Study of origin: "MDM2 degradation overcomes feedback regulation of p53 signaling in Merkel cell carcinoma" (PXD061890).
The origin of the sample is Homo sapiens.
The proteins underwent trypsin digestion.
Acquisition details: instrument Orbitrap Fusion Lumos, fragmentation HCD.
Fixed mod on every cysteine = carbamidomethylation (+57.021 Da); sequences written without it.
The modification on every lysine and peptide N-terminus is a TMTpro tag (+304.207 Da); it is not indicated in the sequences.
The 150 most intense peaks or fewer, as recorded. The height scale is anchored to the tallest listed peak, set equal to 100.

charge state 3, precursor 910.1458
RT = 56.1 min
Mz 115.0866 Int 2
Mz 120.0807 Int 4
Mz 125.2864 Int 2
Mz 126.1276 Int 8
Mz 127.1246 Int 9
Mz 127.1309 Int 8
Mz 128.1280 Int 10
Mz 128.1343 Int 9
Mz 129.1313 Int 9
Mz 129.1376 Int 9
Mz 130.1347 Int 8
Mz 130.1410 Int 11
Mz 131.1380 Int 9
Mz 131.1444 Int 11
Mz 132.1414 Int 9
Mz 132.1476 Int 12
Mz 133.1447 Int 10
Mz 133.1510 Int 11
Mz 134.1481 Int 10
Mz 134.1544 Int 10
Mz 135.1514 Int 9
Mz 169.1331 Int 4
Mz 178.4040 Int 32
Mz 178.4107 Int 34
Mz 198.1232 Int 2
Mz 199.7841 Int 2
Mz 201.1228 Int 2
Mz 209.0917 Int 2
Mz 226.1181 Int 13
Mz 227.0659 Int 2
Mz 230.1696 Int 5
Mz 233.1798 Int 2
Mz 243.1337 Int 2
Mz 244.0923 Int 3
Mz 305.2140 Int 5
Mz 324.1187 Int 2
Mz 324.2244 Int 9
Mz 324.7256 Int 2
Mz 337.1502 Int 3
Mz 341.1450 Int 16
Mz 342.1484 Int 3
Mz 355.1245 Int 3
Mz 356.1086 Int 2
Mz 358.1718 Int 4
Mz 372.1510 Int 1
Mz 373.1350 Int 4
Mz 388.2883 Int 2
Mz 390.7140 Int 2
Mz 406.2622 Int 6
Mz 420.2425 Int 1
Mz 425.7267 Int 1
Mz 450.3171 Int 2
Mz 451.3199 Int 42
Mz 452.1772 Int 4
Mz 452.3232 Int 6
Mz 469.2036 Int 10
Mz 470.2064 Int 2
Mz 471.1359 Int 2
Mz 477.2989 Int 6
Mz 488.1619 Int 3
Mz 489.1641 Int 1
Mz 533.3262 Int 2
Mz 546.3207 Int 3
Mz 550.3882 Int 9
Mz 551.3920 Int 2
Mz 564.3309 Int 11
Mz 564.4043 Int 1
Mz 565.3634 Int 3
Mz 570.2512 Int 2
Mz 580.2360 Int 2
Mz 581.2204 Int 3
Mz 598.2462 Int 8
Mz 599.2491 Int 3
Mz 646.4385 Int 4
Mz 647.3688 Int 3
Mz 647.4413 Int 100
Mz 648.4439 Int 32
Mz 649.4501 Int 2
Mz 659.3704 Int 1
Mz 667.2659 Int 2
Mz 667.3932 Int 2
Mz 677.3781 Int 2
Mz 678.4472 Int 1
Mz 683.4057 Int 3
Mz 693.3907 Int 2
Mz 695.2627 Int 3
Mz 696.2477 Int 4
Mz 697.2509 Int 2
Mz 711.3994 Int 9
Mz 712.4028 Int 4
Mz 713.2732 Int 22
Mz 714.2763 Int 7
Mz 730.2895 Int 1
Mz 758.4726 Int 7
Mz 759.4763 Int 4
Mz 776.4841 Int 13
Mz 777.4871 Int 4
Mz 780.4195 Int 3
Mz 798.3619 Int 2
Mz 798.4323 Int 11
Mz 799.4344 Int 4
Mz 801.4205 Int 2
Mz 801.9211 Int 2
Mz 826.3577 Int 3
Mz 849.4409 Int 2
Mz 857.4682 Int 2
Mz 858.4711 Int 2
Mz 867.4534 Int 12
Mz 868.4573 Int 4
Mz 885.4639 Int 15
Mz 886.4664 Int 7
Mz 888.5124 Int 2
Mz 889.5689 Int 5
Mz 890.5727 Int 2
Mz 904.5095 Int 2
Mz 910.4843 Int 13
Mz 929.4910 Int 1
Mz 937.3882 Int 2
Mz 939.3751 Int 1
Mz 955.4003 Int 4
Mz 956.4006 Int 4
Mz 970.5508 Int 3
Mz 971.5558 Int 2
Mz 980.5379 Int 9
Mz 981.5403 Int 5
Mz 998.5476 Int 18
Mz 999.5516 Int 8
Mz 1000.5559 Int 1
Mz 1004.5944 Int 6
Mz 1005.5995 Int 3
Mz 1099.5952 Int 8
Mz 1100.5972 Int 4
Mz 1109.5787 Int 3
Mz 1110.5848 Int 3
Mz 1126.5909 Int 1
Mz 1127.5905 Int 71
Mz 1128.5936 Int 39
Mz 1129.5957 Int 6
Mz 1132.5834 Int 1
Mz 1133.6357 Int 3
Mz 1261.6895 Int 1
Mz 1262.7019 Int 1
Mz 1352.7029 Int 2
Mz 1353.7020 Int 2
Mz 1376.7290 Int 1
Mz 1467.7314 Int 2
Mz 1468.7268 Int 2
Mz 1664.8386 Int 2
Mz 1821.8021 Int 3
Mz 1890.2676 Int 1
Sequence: TASFSSLEPQDQEDLEPVK
Assignment confidence: very high
Not ruled out: -
Elemental formula: C107[13C]14H192N24[15N]4O42
Theoretical neutral mass: 2727.4100 Da
Mass error: +2.0 ppm
Share of listed intensity explained: 81%
Organism: Homo sapiens
Order taken from the database: P9-Q10
Peaks accounted for: 451.32 y1, 550.39 y2, 647.44 y3, 324.22 y3(2+), 776.48 y4, 889.57 y5, 1004.59 y6, 1133.64 y7, 1261.69 y8, 1376.73 y9, 801.42 y11(2+), 406.26 b1, 477.30 b2, 564.33 b3, 711.40 b4, 798.43 b5, 885.46 b6, 998.55 b7, 1127.59 b8, 1352.70 b10, 1467.73 b11, 758.47 y4-H2O, 546.32 b3-H2O, 693.39 b4-H2O, 780.42 b5-H2O, 867.45 b6-H2O, 980.54 b7-H2O, 1109.58 b8-H2O, 683.41 a4, 857.47 a6, 970.55 a7, 1099.60 a8, 198.12 PQ-CO internal, 201.12 SL internal, 226.12 PQ internal, 243.13 LE internal, 244.09 QD internal, 341.15 PQD internal, 355.12 DQE-H2O internal, 372.15 QDQ internal, 373.14 DQE internal, 469.20 PQDQ internal, 488.16 DQED internal, 598.25 PQDQE internal, 713.27 PQDQED internal, 120.08 immonium F, 305.21 tag ion, 126.13 tag reporter, 127.12 tag reporter, 127.13 tag reporter, 128.13 tag reporter, 128.13 tag reporter, 129.13 tag reporter, 129.14 tag reporter, 130.13 tag reporter, 130.14 tag reporter, 131.14 tag reporter, 131.14 tag reporter, 132.14 tag reporter, 132.15 tag reporter, 133.14 tag reporter, 133.15 tag reporter, 134.15 tag reporter, 134.15 tag reporter, 135.15 tag reporter, 324.73 y3(2+)+i, 342.15 PQD internal+i, 452.32 y1+i, 470.21 PQDQ internal+i, 489.16 DQED internal+i, 551.39 y2+i, 599.25 PQDQE internal+i, 648.44 y3+i, 649.45 y3+2i, 712.40 b4+i, 714.28 PQDQED internal+i, 759.48 y4-H2O+i, 777.49 y4+i, 799.43 b5+i, 801.92 y11(2+)+i, 858.47 a6+i, 868.46 b6-H2O+i, 886.47 b6+i, 890.57 y5+i, 971.56 a7+i, 981.54 b7-H2O+i, 999.55 b7+i, 1000.56 b7+2i, 1005.60 y6+i, 1100.60 a8+i, 1110.58 b8-H2O+i, 1128.59 b8+i, 1129.60 b8+2i, 1262.70 y8+i, 1353.70 b10+i, 1468.73 b11+i